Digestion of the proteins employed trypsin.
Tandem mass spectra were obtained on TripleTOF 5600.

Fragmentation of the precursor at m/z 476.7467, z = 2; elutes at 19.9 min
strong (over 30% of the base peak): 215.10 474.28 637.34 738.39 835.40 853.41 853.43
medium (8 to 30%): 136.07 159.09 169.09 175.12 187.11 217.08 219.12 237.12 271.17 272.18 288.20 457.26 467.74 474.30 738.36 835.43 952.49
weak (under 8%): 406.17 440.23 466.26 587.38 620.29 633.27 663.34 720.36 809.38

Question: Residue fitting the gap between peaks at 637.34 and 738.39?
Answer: That is a gap of 101.05, so it matches threonine (T) (residue mass 101.05).

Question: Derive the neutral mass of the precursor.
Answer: The neutral mass is 951.479 Da, from (m/z − 1.00728) × 2.

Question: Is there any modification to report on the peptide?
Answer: Negative.

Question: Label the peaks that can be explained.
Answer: 175.12 y_1 +R, 288.20 y_2 +L, 474.28 y_3 +W, 637.34 y_4 +Y, 738.39 y_5 +T, 853.41 y_6 +D, 457.26 y_3-NH3, 835.40 y_6-H2O, 187.11 a_2, 467.74 parent-H2O 2+, 952.49 parent, 159.09 imm. W

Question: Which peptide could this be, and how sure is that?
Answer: VDTYWLR (prob. 99%)

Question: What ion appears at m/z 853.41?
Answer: At m/z 853.41 the ion is y_6, which denotes the last 6 residues (DTYWLR), charge 1+.

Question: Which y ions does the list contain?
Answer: y1, y2, y3, y4, y5 and y6.

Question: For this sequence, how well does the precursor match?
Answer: Computed m/z 476.7480, giving -2.7 ppm error.

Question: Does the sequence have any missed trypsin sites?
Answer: There are none.